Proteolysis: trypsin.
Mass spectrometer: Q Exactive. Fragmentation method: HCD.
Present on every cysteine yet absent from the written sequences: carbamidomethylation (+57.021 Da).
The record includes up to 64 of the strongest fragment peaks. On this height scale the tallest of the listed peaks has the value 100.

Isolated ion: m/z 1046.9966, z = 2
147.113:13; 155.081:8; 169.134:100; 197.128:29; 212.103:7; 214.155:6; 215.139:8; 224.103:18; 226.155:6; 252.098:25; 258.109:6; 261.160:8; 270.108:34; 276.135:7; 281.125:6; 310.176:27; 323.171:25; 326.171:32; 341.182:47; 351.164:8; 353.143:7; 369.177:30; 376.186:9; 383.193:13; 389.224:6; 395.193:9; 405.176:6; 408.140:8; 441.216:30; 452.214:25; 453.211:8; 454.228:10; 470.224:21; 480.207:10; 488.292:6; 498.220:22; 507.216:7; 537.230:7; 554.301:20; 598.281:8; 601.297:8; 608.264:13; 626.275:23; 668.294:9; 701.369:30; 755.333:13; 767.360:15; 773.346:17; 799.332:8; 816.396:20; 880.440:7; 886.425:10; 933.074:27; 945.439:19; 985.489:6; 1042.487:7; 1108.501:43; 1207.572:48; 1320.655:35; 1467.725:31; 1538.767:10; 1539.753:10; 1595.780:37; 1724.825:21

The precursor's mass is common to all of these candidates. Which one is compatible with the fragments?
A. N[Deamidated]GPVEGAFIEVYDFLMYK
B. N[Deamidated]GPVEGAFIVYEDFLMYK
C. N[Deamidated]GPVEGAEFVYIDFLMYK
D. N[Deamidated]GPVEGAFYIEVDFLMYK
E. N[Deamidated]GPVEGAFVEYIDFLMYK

Option: B; peptide: N[Deamidated]GPVEGAFIVYEDFLMYK. b and y ions with a match: 18 for A, 21 for B, 15 for C, 16 for D and 16 for E.

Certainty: secure, 99%
Matched peaks: {"147.113": "y1", "155.081": "internal-GP", "169.134": "internal-PV-CO", "197.128": "internal-PV", "252.098": "b3-H2O", "258.109": "internal-EGA", "261.160": "internal-FI", "270.108": "b3", "276.135": "internal-GAF", "310.176": "y2", "326.171": "internal-PVE", "341.182": "a4", "351.164": "b4-H2O", "369.177": "b4", "376.186": "internal-DFL", "383.193": "internal-GPVE", "405.176": "internal-EGAF", "408.140": "internal-YED", "441.216": "y3", "454.228": "internal-PVEGA", "470.224": "a5", "480.207": "b5-H2O", "498.220": "b5", "537.230": "b6-H2O", "554.301": "y4", "598.281": "a7", "601.297": "internal-PVEGAF", "608.264": "b7-H2O", "626.275": "b7", "701.369": "y5", "755.333": "b8-H2O", "773.346": "b8", "816.396": "y6", "886.425": "b9", "945.439": "y7", "985.489": "b10", "1108.501": "y8", "1207.572": "y9", "1320.655": "y10", "1467.725": "y11", "1538.767": "y12", "1595.780": "y13", "1724.825": "y14"}